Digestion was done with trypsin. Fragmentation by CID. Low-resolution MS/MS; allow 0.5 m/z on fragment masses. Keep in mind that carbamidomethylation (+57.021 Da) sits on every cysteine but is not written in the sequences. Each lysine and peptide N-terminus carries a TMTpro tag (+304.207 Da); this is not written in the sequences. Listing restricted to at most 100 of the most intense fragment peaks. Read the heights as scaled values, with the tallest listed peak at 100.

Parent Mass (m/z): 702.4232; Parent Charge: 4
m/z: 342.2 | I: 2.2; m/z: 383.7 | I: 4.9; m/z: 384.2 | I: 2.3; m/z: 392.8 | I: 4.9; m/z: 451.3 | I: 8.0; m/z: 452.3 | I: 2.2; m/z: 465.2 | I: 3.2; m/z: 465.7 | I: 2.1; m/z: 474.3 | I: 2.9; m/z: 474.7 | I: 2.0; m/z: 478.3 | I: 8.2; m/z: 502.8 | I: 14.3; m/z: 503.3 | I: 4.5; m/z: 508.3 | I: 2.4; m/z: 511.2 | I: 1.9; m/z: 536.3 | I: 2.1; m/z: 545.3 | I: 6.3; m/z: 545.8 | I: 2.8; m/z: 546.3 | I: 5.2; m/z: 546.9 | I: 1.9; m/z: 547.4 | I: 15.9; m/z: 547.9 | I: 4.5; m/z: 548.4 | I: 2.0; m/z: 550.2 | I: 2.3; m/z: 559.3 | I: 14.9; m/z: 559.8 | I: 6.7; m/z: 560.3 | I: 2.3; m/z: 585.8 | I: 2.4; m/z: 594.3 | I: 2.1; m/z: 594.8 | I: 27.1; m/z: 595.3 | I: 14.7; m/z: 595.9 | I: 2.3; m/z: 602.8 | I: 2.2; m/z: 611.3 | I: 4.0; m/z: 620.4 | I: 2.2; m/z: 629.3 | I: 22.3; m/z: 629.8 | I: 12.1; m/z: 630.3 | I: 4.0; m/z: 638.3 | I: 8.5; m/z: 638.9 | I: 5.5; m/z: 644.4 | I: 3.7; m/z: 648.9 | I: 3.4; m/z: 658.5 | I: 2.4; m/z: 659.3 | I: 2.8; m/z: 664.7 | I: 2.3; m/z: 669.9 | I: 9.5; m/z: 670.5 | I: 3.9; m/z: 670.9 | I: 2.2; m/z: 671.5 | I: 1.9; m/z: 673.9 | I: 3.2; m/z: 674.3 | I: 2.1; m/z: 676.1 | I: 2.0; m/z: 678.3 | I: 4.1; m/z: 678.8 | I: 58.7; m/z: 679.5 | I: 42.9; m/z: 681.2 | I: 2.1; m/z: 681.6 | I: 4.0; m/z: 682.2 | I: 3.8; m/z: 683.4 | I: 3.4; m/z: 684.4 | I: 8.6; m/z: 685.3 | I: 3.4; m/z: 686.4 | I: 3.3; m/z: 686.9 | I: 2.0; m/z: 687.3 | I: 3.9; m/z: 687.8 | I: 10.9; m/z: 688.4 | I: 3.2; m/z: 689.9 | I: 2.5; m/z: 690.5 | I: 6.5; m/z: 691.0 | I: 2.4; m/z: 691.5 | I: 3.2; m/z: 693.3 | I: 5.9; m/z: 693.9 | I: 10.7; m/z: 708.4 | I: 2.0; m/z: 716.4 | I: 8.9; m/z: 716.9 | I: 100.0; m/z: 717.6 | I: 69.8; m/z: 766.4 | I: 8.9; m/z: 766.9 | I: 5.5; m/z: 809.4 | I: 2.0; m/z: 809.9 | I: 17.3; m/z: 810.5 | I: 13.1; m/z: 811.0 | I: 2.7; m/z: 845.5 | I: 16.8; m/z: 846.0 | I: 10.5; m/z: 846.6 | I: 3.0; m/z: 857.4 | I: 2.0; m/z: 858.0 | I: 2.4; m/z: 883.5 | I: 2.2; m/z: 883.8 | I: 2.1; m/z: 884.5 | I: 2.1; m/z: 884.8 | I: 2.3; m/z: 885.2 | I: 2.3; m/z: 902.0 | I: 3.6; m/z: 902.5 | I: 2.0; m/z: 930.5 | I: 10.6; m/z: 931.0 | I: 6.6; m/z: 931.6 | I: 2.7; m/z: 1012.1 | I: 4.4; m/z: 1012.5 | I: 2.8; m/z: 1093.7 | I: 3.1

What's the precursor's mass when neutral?
2805.664 Da; that is (m/z − 1.00728) times 4.

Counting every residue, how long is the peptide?
The peptide has 18 residues.

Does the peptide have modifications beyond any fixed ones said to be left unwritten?
Modifications to report: none.

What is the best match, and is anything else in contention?
AAVHTYGIASVPNQPLKK [almost certain]

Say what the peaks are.
451.3 is y1, 1093.7 is y4, 547.4 is y4²⁺, 716.9 is y7²⁺, 809.9 is y9²⁺, 845.5 is y10²⁺, 930.5 is y12²⁺, 502.8 is b7²⁺, 559.3 is b8²⁺, 594.8 is b9²⁺, 638.3 is b10²⁺, 687.8 is b11²⁺, 629.3 is b10-H2O²⁺, 678.8 is b11-H2O²⁺, 766.4 is b5-H2O or y8²⁺, 452.3 is y1 13C

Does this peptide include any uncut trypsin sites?
Missed after K17; count 1.